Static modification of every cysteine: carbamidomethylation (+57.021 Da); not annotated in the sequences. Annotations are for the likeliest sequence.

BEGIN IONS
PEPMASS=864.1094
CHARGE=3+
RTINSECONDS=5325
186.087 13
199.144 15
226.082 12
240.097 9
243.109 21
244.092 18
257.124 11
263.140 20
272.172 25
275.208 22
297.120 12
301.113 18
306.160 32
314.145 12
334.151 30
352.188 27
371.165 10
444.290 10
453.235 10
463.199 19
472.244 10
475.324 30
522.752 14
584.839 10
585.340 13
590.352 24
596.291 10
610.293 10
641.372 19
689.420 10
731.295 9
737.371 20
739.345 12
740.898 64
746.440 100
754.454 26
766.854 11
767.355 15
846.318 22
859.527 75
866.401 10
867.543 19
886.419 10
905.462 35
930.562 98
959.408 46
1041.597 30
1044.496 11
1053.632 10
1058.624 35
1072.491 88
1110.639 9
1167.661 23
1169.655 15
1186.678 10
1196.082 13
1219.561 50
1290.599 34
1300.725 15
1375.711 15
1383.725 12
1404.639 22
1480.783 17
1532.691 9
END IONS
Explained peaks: y2 +KK = 275.208, y4 +SL = 475.324, y5 +D = 590.352, y6 +V = 689.420, y7 +G = 746.440, y8 +L = 859.527, y9 +A = 930.562, y10 +Q = 1058.624, y11 +Q = 1186.678, y12 +N = 1300.725, b2 +FW = 334.151, b3 +E = 463.199, b5 +MH = 731.295, b6 +D = 846.318, b7 +L = 959.408, b8 +L = 1072.491, b9 +F = 1219.561, b10 +A = 1290.599, b11 +N = 1404.639, b12 +Q = 1532.691, b12^2 = 766.854, b14^2 +QA = 866.401, y10-17 = 1041.597, y11-17 = 1169.655, y11-18^2 = 584.839, a2 = 306.160, a8 = 1044.496, internal AN = 186.087, internal NQ = 243.109, internal QQ = 257.124, internal ANQ = 314.145, internal NQQ = 371.165, y11-18^2+i = 585.340, b12^2+i = 767.355
Leading candidate: FWEMHDLLFANQQALGVDSLKK (almost certain, 99%)
Modified residues: none | Chemical formula: C119H180N30O33S | Calculated mass: 2589.3050 Da | Precursor mass error: +0.5 ppm | Intensity explained: 65% | Bonds covered: 17 of 21 | Organism: Myxococcus xanthus | Precursor neutral mass: 2589.306 Da | Residues the ladder does not order: F1-W2, M4-H5, S19-L20

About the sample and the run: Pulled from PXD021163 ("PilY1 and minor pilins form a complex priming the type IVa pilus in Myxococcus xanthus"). Sample organism: Myxococcus xanthus DK 1622. Experimental condition: strain: DK1622 derivative. The proteins were cleaved with trypsin. MS instrument: Q Exactive.